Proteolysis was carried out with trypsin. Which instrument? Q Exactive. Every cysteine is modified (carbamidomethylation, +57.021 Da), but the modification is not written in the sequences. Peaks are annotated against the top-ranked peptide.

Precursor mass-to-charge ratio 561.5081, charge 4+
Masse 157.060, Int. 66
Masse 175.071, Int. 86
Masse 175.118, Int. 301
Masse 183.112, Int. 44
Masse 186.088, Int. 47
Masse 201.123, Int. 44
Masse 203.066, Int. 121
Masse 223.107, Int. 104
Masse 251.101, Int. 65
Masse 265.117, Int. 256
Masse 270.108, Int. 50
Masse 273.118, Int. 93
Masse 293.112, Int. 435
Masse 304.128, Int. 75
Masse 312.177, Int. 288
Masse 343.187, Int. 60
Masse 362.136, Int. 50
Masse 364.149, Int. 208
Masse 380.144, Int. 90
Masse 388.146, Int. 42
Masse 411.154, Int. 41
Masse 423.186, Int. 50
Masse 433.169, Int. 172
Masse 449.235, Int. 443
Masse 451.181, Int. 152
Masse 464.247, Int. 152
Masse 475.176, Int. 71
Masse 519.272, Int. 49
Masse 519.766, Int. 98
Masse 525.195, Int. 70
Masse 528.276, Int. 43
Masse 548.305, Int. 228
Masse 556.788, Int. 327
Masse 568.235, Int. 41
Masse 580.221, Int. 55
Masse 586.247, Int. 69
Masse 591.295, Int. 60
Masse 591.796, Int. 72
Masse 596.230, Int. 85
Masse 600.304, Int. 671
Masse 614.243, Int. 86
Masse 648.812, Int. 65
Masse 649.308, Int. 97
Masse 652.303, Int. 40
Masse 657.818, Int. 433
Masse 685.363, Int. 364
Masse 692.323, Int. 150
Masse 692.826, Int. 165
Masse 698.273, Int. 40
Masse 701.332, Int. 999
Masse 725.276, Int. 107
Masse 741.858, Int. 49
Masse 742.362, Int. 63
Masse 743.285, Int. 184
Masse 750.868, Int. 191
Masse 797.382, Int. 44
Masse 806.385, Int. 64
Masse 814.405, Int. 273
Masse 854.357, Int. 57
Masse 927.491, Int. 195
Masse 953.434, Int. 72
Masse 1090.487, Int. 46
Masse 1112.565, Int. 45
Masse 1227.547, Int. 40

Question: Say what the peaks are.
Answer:
  175.118 y1 +R
  312.177 y2 +H
  449.235 y3 +H
  548.305 y4 +V
  685.363 y5 +H
  343.187 y5(2+)
  814.405 y6 +E
  927.491 y7 +L
  464.247 y7(2+)
  528.276 y8(2+) +Q
  1112.565 y9 +G
  556.788 y9(2+)
  600.304 y10(2+) +S
  657.818 y11(2+) +D
  701.332 y12(2+) +S
  750.868 y13(2+) +V
  293.112 b2 +YE
  364.149 b3 +A
  451.181 b4 +S
  614.243 b5 +Y
  743.285 b6 +E
  797.382 y6-NH3
  519.272 y8-H2O(2+)
  519.766 y8-NH3(2+)
  591.295 y10-H2O(2+)
  591.796 y10-NH3(2+)
  648.812 y11-H2O(2+)
  649.308 y11-NH3(2+)
  692.323 y12-H2O(2+)
  692.826 y12-NH3(2+)
  741.858 y13-H2O(2+)
  806.385 y14-H2O(2+)
  433.169 b4-H2O
  596.230 b5-H2O
  725.276 b6-H2O
  265.117 a2
  423.186 a4
  586.247 a5
  175.071 int SD-CO
  186.088 int GQ
  203.066 int SD
  223.107 int SY-CO
  251.101 int SY
  273.118 int SGQ
  362.136 int SYE-H2O
  380.144 int SYE
  388.146 int DSGQ
  742.362 y13-H2O(2+) iso1

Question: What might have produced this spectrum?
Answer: YEASYEVSDSGQLEHVHHR
Reliability: confident